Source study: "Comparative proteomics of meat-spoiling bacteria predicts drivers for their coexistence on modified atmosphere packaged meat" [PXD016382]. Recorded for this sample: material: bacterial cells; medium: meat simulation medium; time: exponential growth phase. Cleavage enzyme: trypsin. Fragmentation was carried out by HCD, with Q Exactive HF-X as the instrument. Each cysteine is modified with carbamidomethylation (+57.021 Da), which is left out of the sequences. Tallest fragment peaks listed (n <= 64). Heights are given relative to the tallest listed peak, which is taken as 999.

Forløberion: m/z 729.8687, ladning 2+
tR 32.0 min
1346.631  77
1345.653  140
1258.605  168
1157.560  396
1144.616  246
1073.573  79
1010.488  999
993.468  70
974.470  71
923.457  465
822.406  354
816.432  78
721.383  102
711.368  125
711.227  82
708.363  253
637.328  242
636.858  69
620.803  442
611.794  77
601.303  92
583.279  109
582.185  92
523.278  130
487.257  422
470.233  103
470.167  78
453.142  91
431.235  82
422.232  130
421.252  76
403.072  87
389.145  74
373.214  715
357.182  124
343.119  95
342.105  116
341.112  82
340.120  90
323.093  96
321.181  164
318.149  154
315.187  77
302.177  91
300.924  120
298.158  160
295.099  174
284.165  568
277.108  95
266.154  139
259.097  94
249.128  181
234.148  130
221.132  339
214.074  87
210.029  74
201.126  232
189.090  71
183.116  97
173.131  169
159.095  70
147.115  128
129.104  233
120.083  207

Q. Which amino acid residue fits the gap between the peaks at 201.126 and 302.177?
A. gap=101.051; residue=threonine (T); residue mass=101.048

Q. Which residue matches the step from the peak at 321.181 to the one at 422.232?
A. Gap: 101.051 | Match: threonine (T) | Residue mass: 101.048

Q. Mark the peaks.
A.
y1 +K 147.115
y2 +S 234.148
y3 +S 321.181
y4 +T 422.232
y5 +T 523.278
y7 +AN 708.363
y9 +TN 923.457
y10 +S 1010.488
y11 +F 1157.560
y12 +T 1258.605
y13 +S 1345.653
b2 +IS 201.126
b3 +T 302.177
b6 +FST 637.328
b8 +NA 822.406
y1-H2O 129.104
y10-NH3 993.468
y12-H2O 2+ 620.803
b2-H2O 183.116
b3-H2O 284.165
b4-H2O 431.235
a2 173.131
int(ST) 189.090
int(TF-CO) 221.132
int(TF) 249.128
immonium F 120.083

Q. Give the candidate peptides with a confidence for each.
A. ISTFSTNANTTSSK
Estimated confidence: 0.99

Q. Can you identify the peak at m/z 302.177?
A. The ion observed at m/z 302.177 is b3. It represents the first 3 residues (IST), charge 1+.

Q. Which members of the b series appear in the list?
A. b2, b3, b6 and b8.

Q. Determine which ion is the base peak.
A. Peak at m/z 1010.488, assigned y10: the last 10 residues (STNANTTSSK), charge 1+.

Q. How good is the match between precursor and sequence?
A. The mass error is +15.8 ppm, as the calculated m/z is 729.8572.